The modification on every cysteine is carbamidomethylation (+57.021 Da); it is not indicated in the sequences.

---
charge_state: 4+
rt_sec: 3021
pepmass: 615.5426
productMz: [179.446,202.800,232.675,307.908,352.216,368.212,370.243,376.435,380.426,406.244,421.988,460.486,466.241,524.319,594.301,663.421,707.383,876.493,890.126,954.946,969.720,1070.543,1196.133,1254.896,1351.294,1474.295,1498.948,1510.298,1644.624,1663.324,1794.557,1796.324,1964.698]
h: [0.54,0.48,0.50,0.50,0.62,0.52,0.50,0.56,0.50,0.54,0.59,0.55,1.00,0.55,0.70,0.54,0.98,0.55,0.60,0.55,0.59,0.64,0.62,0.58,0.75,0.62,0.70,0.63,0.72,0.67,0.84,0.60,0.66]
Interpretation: FESFFLSSTEAQQSYLQGFSR
Confidence: uncertain
Neutral mass: 2458.141 Da
Fragment assignments: 466.241: y4+, 594.301: y5+, 707.383: y6+

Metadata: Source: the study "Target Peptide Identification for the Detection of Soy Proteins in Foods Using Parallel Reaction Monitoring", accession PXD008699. Organism: Glycine max. Soy ingredients extracted in 50 mM Tris-HCl pH 8.6 with 6 M urea, 20 mM DTT, 1% PVPP; in-solution trypsin digestion, C18 spin column cleanup; LC-MS/MS top 10 data-dependent acquisition on Q Exactive Plus Orbitrap. Sample conditions: material: seed (soy ingredient); extract: Tris-HCl urea DTT PVPP buffer, tryptic digest. Digested with trypsin. Note that fragmentation was by HCD.